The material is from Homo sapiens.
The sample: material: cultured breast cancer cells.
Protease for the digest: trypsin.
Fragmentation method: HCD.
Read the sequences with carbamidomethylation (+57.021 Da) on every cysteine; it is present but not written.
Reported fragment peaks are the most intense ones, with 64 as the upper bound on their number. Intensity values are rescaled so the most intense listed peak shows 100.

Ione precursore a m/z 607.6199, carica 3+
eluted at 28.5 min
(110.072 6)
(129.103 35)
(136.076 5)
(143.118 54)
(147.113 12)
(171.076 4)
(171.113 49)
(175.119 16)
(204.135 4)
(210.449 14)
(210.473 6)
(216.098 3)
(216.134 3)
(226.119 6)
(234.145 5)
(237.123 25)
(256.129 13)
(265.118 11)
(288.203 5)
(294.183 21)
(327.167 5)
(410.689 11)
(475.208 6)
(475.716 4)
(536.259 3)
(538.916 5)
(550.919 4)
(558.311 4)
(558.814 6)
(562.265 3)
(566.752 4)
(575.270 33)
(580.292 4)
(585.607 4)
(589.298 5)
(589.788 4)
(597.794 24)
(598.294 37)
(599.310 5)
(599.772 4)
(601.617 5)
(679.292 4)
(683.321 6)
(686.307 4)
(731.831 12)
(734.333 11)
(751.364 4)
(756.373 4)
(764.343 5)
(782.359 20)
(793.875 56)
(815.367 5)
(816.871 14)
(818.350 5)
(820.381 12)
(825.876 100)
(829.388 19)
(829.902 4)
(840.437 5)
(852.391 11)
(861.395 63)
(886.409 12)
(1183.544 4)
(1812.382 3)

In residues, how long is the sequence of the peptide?
Length: 15 residues.

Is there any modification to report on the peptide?
Yes, the peptide bears oxidation on M11.

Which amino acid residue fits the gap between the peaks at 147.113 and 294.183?
Subtraction gives 147.070, which matches the residue mass of phenylalanine (F) (147.068).

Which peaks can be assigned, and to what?
y1-H2O 129.103; Y immonium 136.076; a2 143.118; y1 147.113; b2 171.113; internal-SQ 216.098; y2 294.183; y13+++ 550.919; p-H2O+++ 601.617; b7-NH3 686.307; y11++ 731.831; b13++ 764.343; y12++ 782.359; y13-CH4SO++ 793.875; y13-H2O++ 816.871; y13++ 825.876; y6 840.437; y14-H2O++ 852.391; y14++ 861.395

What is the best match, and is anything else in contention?
VASTSQEYDKM[+15.9949]RDFK (prob. 0.99)